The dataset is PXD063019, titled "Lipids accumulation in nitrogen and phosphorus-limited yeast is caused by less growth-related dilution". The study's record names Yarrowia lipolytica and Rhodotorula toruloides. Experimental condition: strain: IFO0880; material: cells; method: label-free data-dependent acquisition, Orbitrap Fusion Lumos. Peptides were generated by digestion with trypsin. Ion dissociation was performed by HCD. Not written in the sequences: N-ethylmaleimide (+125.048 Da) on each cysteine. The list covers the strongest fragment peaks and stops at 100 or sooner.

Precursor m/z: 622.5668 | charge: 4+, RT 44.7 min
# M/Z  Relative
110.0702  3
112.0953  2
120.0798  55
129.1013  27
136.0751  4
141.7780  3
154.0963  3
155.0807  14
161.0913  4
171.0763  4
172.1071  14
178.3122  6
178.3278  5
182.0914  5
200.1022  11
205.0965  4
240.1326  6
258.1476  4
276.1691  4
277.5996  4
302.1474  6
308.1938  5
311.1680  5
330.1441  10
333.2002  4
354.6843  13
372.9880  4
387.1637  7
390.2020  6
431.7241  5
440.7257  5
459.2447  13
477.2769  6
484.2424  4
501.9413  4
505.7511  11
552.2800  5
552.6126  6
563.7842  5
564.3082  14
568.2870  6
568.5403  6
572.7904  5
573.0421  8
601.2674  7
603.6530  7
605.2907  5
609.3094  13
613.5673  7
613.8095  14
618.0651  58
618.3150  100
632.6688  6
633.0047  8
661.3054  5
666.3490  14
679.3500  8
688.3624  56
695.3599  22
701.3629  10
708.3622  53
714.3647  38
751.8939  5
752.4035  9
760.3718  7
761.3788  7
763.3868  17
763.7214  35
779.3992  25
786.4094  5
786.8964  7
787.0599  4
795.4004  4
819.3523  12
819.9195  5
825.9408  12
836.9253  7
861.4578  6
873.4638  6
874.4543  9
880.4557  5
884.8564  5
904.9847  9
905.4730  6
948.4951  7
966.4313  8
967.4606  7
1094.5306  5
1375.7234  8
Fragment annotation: 120.0798: immonium F, 129.1013: y1-H2O, 172.1071: a2, 182.0914: b2-H2O, 200.1022: b2, 205.0965: int FG, 276.1691: int FK, 308.1938: int PPL, 311.1680: y6++, 330.1441: b3-NH3, 354.6843: y7++, 387.1637: b4-NH3, 390.2020: y8++, 431.7241: y9-H2O++, 440.7257: y9++, 459.2447: y14+++, 477.2769: y4, 484.2424: y10++, 501.9413: y15+++, 564.3082: y5, 572.7904: y23++++, 573.0421: y23++++ iso1, 603.6530: y18+++, 605.2907: b12++, 618.0651: precursor-H2O++++, 618.3150: precursor-NH3++++, 632.6688: y19+++, 633.0047: y19+++ iso1, 666.3490: y20+++, 679.3500: y14-H2O++, 688.3624: y14++, 695.3599: y21+++, 701.3629: b14-H2O++, 708.3622: y7, 714.3647: y22+++, 751.8939: b15-H2O++, 752.4035: y15++, 761.3788: y8-H2O, 763.3868: y23+++, 763.7214: y23+++ iso1, 779.3992: y8, 787.0599: y24+++, 795.4004: b16-H2O++, 819.3523: b9-H2O, 825.9408: y16++, 861.4578: y17++, 880.4557: y9, 904.9847: y18++, 948.4951: y19++, 966.4313: b10-H2O, 1094.5306: b11-H2O, 1375.7234: y14
Peptide call: QAFGSTSSAFKPPLTSTASGSSSRK
Chance of being right: 99%
Chemical formula: C106H171N31O38; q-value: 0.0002; Stretches of unproven order: P13-T15, S22-K25